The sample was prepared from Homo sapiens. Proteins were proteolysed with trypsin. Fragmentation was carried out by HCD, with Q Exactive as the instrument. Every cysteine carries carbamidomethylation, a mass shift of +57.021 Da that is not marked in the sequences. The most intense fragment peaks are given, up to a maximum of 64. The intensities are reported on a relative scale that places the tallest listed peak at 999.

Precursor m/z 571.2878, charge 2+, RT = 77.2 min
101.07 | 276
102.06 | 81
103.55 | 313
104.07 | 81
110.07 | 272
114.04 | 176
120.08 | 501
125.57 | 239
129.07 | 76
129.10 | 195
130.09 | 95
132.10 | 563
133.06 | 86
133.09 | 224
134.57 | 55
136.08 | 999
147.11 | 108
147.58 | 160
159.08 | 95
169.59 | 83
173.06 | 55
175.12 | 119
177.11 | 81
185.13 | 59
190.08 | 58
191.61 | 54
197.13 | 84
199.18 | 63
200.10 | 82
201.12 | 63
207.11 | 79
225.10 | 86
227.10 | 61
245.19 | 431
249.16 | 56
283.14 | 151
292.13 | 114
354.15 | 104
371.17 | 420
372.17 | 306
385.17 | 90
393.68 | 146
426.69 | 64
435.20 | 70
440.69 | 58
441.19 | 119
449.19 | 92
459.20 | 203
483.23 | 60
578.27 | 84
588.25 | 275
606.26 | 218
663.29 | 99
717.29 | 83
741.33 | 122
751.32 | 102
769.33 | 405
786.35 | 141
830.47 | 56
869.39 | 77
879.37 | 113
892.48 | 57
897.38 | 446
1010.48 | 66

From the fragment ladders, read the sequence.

The 2+ precursor ion, m/z 571.2878, has neutral mass 1140.561 Da.

b ladder from the N-terminus, baseline proton = 1.007:
b? 372.17: +371.16 = a gap that this step does not resolve
b? 459.20: +87.03 = S
b? 606.26: +147.06 = F
b? 769.33: +163.07 = Y
b? 897.38: +128.05 = Q
b? 1010.48: +113.10 = L/I
Spacing between the final b ion and MH+ minus water: 113.08 = L/I

From these steps alone: (371.16 Da)SFYQLL. Each L may be isoleucine.

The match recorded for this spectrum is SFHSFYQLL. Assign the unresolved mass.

SFH accounts for the 371.16 gap (calc. 371.159).
Whole peptide: calculated 1140.560 Da, measured 1140.561.

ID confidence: almost certain, 99%
Marked peaks:
Imm-Q	101.07
Imm-H	110.07
Imm-F	120.08
y1	132.10
Imm-Y	136.08
a2	207.11
int HS	225.10
y2	245.19
int YQ	292.13
b3-H2O	354.15
b3	372.17
b6++	385.17
b7-NH3++	440.69
b4-H2O	441.19
b7++	449.19
b4	459.20
a5	578.27
b5-H2O	588.25
b5	606.26
a6	741.33
b6-H2O	751.32
b6	769.33
a7	869.39
b7-H2O	879.37
b7	897.38
b8	1010.48